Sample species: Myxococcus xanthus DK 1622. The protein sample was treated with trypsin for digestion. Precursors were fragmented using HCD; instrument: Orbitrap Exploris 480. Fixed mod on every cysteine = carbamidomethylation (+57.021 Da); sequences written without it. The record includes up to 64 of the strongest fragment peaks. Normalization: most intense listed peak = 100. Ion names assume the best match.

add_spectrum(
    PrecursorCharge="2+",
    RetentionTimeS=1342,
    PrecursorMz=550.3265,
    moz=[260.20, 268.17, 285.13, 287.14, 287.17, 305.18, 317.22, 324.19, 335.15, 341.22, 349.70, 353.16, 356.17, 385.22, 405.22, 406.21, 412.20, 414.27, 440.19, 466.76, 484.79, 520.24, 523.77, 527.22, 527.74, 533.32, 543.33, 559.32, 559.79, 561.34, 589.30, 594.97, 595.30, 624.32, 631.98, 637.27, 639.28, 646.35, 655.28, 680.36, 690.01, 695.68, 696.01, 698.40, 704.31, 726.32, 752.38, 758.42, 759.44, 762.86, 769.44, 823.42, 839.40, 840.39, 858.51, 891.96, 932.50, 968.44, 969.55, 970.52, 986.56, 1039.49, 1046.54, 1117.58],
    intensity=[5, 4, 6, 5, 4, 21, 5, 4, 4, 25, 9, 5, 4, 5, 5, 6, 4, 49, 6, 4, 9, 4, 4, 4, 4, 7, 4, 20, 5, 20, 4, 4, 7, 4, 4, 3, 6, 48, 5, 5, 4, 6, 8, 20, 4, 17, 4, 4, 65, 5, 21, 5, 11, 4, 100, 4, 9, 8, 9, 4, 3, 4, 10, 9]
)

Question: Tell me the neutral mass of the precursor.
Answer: The calculation (m/z − 1.00728) × 2 returns 1098.638 Da.

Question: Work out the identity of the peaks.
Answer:
y5	559.32
y6	646.35
y7	759.44
y8	858.51
y9	986.56
b3	341.22
b3-NH3	324.19

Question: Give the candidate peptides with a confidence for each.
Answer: LQVLSGEVVR - firm, 99%
Probable second peptide in the scan: LSSQHSQALEANYAHFPGLK, 4+, precursor 550.28. Ions: y2 260.20, y3 317.22, y4 414.27, y5 561.34, y6 698.40, y7 769.44, b8 839.40, y8 932.50, y9 1046.54, y10 1117.58